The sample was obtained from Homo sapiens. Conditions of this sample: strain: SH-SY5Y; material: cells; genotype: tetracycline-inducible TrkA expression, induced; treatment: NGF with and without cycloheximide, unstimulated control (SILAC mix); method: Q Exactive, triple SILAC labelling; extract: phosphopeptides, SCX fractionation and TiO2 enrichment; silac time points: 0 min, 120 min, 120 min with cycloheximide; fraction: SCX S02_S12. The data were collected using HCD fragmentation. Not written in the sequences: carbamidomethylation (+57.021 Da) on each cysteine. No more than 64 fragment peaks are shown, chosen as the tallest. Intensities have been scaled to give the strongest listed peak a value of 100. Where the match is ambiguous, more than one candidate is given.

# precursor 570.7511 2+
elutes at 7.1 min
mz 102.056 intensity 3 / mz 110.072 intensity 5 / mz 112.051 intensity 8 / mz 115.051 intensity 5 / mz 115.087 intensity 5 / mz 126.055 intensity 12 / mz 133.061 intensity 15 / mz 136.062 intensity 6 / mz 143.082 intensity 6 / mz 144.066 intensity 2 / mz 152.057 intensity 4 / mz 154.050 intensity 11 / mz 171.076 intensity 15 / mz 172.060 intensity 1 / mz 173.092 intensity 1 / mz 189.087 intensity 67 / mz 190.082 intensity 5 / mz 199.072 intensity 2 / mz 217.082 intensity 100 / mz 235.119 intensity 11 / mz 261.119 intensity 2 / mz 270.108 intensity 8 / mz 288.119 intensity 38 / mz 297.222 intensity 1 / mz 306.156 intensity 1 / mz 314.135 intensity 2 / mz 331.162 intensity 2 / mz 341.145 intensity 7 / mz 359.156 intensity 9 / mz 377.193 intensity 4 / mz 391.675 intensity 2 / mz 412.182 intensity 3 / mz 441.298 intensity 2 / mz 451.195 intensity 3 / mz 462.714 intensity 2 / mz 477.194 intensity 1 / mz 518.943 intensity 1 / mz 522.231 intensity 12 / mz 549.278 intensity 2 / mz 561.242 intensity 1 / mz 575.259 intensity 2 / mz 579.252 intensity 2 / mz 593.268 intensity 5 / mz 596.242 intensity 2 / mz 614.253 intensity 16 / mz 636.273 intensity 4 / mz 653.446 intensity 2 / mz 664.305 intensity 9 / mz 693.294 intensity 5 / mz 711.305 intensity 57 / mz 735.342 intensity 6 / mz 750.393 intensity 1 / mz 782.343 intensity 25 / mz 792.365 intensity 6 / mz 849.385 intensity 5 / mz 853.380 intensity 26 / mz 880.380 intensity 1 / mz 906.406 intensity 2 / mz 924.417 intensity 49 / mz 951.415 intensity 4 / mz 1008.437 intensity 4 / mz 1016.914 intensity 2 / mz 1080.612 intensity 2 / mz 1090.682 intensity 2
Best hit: SEAAAPHTDAGGG - 0.99
Modified residues: none; Monoisotopic mass: 1139.4843 Da; Precursor error: +2.9 ppm; Intensity explained: 83%; Bonds covered: 9 of 12; Source protein: DNA repair protein complementing XP-C cells (XPC, Q01831); Location: 869-881; Taxon: Homo sapiens; Stretches of unproven order: S1-E2, T8-D9
Peaks accounted for:
| m/z | ion |
|---|---|
| 217.082 | b2 |
| 189.087 | a2 |
| 711.305 | y8 |
| 924.417 | y11 |
| 288.119 | b3 |
| 853.380 | y10 |
| 782.343 | y9 |
| 614.253 | y7 |
| 133.061 | y2 |
| 522.231 | PHTDA internal |
| 235.119 | PH internal |
| 359.156 | b4 |
| 664.305 | b7 |
| 270.108 | b3-H2O |
| 341.145 | b4-H2O |
| 143.082 | AA internal |
| 693.294 | y8-H2O |
| 110.072 | imm H |
| 115.051 | y2-H2O |
| 115.087 | AA-CO internal |
| 190.082 | y3 |
| 377.193 | AAPH internal |
| 951.415 | b10 |
| 1008.437 | b11 |
| 412.182 | b5-H2O |
| 451.195 | PHTD internal |
| 102.056 | imm E |
| 596.242 | y7-H2O |
| 462.714 | y11++ |
| 906.406 | y11-H2O |
| 199.072 | b2-H2O |
| 261.119 | y4 |
| 579.252 | PHTDAG internal |
| 391.675 | y9++ |
| 331.162 | a4 |
| 477.194 | y6 |
| 880.380 | b9 |
| 306.156 | APH internal |